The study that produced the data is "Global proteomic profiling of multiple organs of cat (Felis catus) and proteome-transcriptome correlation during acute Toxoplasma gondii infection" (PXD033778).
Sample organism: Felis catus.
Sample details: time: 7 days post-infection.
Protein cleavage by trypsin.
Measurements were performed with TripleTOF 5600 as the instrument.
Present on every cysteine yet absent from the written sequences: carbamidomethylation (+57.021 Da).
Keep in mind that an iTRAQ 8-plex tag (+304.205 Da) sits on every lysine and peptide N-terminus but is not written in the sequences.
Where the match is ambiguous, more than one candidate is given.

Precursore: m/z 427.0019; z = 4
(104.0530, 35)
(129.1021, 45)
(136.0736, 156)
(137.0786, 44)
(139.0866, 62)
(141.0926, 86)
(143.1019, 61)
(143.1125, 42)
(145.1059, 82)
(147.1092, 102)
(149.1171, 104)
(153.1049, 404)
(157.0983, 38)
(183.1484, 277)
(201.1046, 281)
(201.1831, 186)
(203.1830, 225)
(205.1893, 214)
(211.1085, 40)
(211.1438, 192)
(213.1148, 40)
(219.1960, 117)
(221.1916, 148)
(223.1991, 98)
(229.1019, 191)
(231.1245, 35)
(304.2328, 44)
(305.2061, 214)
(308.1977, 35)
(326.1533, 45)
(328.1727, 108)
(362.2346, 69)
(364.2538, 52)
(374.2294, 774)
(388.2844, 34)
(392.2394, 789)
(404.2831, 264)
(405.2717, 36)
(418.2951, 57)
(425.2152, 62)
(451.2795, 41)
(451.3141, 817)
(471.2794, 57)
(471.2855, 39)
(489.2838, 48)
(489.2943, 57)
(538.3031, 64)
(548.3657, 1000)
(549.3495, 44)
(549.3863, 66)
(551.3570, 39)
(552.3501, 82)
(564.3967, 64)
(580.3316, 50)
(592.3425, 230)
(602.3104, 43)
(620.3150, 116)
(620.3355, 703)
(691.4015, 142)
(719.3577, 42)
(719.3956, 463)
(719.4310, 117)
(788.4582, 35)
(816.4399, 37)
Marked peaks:
ion	m/z
immonium M	104.0530
internal PL-CO	183.1484
internal PL	211.1438
a_1	364.2538
b_1	392.2394
internal PMVP	425.2152
y_1	451.3141
b_2-H2O	471.2855
b_2	489.2943
internal PMVPL	538.3031
y_2	548.3657
a_3	592.3425
b_3-H2O	602.3104
b_3	620.3355
a_4	691.4015
b_4	719.3956
a_5	788.4582
b_5	816.4399
Assignment: SPMVPLPMPK
Confidence: 99%
Runners-up: none close
Elemental formula: C64[13C]14H133N17[15N]2O18S2
Calculated monoisotopic mass: 1703.9928 Da
Precursor mass error: -8.4 ppm
Intensity explained: 49%
Protein match: Choline/carnitine acyltransferase domain-containing protein (CRAT, A0ABI7XV32)
Residues: 370-379
Organism: Felis catus